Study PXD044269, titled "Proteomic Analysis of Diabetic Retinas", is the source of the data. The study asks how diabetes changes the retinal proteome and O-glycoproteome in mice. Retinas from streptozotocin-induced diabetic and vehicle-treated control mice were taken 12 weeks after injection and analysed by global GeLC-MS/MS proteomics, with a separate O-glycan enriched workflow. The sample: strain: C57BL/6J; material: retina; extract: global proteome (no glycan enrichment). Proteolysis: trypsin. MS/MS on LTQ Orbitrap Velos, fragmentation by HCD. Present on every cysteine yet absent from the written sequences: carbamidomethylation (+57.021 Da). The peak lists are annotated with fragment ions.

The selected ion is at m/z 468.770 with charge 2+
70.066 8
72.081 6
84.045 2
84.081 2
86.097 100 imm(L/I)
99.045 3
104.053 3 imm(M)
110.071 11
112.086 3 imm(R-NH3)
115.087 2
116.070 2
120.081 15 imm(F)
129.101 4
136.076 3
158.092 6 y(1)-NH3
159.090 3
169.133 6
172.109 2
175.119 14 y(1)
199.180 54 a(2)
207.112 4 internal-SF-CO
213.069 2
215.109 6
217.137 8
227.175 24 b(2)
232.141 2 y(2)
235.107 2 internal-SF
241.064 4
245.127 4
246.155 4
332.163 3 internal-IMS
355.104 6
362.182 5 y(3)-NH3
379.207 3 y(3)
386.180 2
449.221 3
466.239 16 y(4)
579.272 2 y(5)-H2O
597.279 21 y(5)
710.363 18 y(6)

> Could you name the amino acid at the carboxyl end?
The residue is arginine (R).

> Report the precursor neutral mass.
M = (m/z − 1.00728) × 2 = 935.525 Da.

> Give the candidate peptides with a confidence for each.
LLIMSFGR
How sure: 99%

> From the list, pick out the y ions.
y1, y2, y3, y4, y5 and y6.